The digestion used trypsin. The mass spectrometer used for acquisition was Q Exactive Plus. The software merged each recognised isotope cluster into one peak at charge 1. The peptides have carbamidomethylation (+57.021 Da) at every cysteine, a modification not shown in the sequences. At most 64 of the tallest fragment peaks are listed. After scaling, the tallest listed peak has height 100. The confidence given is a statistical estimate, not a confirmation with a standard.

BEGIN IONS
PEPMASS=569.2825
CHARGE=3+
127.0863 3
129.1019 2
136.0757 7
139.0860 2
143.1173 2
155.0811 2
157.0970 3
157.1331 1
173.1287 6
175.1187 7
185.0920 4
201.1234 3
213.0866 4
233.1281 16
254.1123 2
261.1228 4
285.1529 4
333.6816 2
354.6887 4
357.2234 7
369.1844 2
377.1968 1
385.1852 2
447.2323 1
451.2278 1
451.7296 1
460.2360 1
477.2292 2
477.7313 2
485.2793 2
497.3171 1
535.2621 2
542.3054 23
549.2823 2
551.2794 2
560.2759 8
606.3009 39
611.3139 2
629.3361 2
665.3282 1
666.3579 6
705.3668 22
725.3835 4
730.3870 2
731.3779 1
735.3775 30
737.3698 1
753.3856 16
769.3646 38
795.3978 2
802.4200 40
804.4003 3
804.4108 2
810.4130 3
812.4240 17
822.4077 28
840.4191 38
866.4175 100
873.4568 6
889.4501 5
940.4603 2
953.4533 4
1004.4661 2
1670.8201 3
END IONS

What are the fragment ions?
175.1187 (y1 +R) | 549.2823 (y4 +M(ox)NI) | 606.3009 (y5 +G) | 769.3646 (y6 +Y) | 385.1852 (y6^2+) | 866.4175 (y7 +P) | 953.4533 (y8 +S) | 477.2292 (y8^2+) | 201.1234 (b2 +SL) | 357.2234 (b3 +R) | 285.1529 (b5^2+ +PD) | 666.3579 (b6 +P) | 333.6816 (b6^2+) | 753.3856 (b7 +S) | 377.1968 (b7^2+) | 840.4191 (b8 +S) | 485.2793 (y4-CH4SO) | 542.3054 (y5-CH4SO) | 705.3668 (y6-CH4SO) | 802.4200 (y7-CH4SO) | 889.4501 (y8-CH4SO) | 735.3775 (b7-H2O) | 822.4077 (b8-H2O) | 460.2360 (b9-H2O^2+) | 173.1287 (a2) | 812.4240 (a8) | 157.0970 (int PS-CO) | 185.0920 (int PS) | 213.0866 (int PD) | 233.1281 (int PY-CO) | 261.1228 (int PY) | 369.1844 (int RPD) | 136.0757 (Imm-Y) | 477.7313 (y8^2+ M+1)

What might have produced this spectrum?
SLRPDPSSPYGM(ox)NIR 99%

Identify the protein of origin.
Arginine deiminase (arcA, P13981), residues 305 to 319.

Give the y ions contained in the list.
y1, y4, y5, y6, y7 and y8.